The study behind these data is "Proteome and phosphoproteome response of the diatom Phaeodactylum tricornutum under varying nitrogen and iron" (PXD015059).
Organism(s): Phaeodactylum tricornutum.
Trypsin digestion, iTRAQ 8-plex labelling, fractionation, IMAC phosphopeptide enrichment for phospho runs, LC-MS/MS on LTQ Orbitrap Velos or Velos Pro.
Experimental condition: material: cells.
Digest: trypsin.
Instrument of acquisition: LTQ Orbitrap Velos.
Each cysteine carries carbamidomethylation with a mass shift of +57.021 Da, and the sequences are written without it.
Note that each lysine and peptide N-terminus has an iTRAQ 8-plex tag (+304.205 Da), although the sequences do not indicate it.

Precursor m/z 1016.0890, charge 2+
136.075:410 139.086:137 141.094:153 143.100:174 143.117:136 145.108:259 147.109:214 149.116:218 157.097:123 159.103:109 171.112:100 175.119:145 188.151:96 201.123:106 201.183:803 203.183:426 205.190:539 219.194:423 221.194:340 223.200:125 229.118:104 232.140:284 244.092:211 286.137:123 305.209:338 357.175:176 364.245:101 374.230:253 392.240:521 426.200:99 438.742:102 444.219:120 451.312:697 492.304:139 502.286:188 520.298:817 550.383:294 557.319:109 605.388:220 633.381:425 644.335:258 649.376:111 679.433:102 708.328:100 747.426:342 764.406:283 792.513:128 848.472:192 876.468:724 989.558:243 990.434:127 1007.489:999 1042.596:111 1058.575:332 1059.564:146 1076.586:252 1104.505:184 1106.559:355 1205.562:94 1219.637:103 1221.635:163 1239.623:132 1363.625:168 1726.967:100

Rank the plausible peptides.
SQINELSYLQ[+0.9840]VK
Match confidence: 99%

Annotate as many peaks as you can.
{"imm Y": 136.075, "tag ion": 305.209, "int. INE": 357.175, "a_1": 364.245, "b_1": 392.240, "y_1": 451.312, "a_2": 492.304, "b_2-18": 502.286, "b_2": 520.298, "y_2": 550.383, "a_3": 605.388, "b_3": 633.381, "y_3": 679.433, "b_4": 747.426, "y_4": 792.513, "a_5": 848.472, "b_5": 876.468, "b_6": 989.558, "y_6": 1042.596, "b_7-18": 1058.575, "b_7-17": 1059.564, "b_7": 1076.586, "b_8-18": 1221.635, "b_8": 1239.623}

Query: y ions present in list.
y1, y2, y3, y4 and y6.

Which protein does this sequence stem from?
Oxygen-evolving enhancer protein 1 (PsbO, Q84XB9), residues 65 to 76 (other genes whose proteins hold it: 1).

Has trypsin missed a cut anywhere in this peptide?
No missed sites.

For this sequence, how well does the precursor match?
Compared with the calculated m/z (1016.0827), the error amounts to +6.2 ppm.